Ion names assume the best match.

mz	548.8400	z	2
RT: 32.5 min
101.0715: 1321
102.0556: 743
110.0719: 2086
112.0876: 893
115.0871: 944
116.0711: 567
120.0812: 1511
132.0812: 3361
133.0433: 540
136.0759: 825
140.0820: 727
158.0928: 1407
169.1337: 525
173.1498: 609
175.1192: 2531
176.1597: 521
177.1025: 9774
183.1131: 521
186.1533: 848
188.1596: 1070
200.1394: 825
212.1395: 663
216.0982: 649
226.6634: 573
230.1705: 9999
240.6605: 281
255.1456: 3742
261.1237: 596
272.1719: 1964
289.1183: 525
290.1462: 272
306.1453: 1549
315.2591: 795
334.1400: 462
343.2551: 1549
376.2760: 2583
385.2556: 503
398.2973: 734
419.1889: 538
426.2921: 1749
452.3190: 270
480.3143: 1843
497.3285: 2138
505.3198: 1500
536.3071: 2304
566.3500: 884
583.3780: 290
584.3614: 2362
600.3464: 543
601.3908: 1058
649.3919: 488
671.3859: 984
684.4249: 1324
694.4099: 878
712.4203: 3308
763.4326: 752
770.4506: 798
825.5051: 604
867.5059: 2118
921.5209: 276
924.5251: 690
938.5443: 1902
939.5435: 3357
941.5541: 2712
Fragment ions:
* 175.1192 = y1
* 272.1719 = y2
* 385.2556 = y3
* 600.3464 = y5
* 671.3859 = y6
* 770.4506 = y7
* 426.2921 = b2
* 497.3285 = b3
* 584.3614 = b4
* 712.4203 = b5
* 825.5051 = b6
* 158.0928 = y1-NH3
* 255.1456 = y2-NH3
* 566.3500 = b4-H2O
* 694.4099 = b5-H2O
* 398.2973 = a2
* 684.4249 = a5
* 101.0715 = imm. Q
* 112.0876 = imm. R-NH3
* 230.1705 = tag ion
Best match: [TMT6plex]-PVASQLPR - 99%
Modifications: a TMT 6/10/11-plex tag on the N-terminus
Molecular formula: C46[13C]4H86N13[15N]O13
Calculated monoisotopic mass: 1095.6603 Da
Precursor error: +4.7 ppm
Share of listed intensity explained: 41%
Measured neutral mass: 1095.665 Da
Stretches of unproven order: none

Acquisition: Source species: Mus musculus. Experimental condition: material: skeletal muscle. Proteolytic enzyme: trypsin. The mass spectrometer was Q Exactive HF.